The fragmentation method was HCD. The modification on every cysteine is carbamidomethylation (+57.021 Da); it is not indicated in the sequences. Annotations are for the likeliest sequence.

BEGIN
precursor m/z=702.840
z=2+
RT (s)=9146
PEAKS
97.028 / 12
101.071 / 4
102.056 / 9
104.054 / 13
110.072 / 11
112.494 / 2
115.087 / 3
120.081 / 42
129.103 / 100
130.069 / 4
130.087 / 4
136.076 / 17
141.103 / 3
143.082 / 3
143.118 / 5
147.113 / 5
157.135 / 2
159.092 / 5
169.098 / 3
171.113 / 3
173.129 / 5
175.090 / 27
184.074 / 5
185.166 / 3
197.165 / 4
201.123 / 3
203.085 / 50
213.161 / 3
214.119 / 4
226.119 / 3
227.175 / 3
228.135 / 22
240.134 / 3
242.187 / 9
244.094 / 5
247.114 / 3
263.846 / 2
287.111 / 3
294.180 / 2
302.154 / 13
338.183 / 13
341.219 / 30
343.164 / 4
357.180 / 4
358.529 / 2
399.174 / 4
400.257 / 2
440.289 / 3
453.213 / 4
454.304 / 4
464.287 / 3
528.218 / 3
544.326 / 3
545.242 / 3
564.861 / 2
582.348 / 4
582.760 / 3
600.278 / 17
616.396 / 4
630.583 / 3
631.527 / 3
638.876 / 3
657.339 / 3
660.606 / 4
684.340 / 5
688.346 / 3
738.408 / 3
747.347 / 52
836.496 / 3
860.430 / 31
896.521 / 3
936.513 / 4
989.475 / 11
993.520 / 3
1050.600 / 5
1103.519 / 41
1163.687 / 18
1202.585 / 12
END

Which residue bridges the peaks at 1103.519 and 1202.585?
Taking the difference yields 99.066, in agreement with valine (V), residue mass 99.068.

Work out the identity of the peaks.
[(338.183, "y2 +RY"), (453.213, "y3 +D"), (600.278, "y4 +F"), (747.347, "y5 +F"), (860.430, "y6 +I"), (989.475, "y7 +E"), (1103.519, "y8 +N"), (1202.585, "y9 +V"), (203.085, "b2 +MA"), (302.154, "b3 +V"), (545.242, "b5 +NE"), (399.174, "b4-NH3"), (528.218, "b5-NH3"), (175.090, "a2"), (143.118, "int. AV-CO"), (171.113, "int. AV"), (214.119, "int. VN"), (244.094, "int. NE"), (343.164, "int. VNE"), (357.180, "int. NEI"), (102.056, "E immonium"), (104.054, "M immonium"), (120.081, "F immonium"), (136.076, "Y immonium")]

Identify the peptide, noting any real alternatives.
1) MAVNEIFFDRY - near certain, 99%